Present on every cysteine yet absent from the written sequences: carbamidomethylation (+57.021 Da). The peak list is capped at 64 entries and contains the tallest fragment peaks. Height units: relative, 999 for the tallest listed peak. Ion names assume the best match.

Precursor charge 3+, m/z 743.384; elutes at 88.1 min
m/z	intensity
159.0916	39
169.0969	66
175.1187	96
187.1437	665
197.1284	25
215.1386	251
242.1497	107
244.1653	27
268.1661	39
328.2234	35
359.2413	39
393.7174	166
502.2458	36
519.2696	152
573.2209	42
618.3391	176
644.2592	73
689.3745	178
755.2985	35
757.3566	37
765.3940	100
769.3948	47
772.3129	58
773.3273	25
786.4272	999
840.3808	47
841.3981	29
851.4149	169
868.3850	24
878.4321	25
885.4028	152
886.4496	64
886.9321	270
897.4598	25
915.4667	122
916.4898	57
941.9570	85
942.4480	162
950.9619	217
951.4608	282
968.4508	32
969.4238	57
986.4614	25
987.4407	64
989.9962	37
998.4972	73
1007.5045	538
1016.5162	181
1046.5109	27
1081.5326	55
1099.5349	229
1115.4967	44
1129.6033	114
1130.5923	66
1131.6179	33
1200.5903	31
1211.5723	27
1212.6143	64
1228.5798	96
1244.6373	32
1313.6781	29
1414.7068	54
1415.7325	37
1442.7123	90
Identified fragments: {"175.1187": "y1", "359.2413": "y3", "519.2696": "y4", "618.3391": "y5", "689.3745": "y6", "786.4272": "y7", "393.7174": "y7^2", "915.4667": "y8", "1016.5162": "y9", "1129.6033": "y10", "1244.6373": "y11", "765.3940": "y13^2", "851.4149": "y15^2", "886.9321": "y16^2", "950.9619": "y17^2", "1007.5045": "y18^2", "215.1386": "b2", "328.2234": "b3", "1099.5349": "b10", "1212.6143": "b11", "1313.6781": "b12", "1442.7123": "b13", "502.2458": "y4-NH3", "769.3948": "y7-NH3", "897.4598": "y8-H2O", "941.9570": "y17-H2O^2", "942.4480": "y17-NH3^2", "197.1284": "b2-H2O", "1081.5326": "b10-H2O", "187.1437": "a2", "1414.7068": "a13", "169.0969": "PA internal", "242.1497": "LQ internal", "268.1661": "PAV internal", "951.4608": "y17^2 13C"}
Potential peptides:
#1 TILQAGDREDITEPAVCALR (0.99)
Mods: only the fixed ones
Molecular formula: C93H158N28O33S
Bond coverage: 15 of 19
From protein: CTNNB1 (MEDL_30816, A0A8S3S9Q1)
Residues: 331-350
Neutral mass: 2227.130 Da

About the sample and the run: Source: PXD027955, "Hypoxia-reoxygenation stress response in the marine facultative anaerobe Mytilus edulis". This one is from Mytilus edulis. Sample conditions: material: digestive gland mitochondria; extract: phosphoprotein enrichment; treatment: hypoxia-reoxygenation (10 min anoxia, 15 min reoxygenation). Enzymatic digestion was performed using trypsin. Instrument for these spectra: Q Exactive.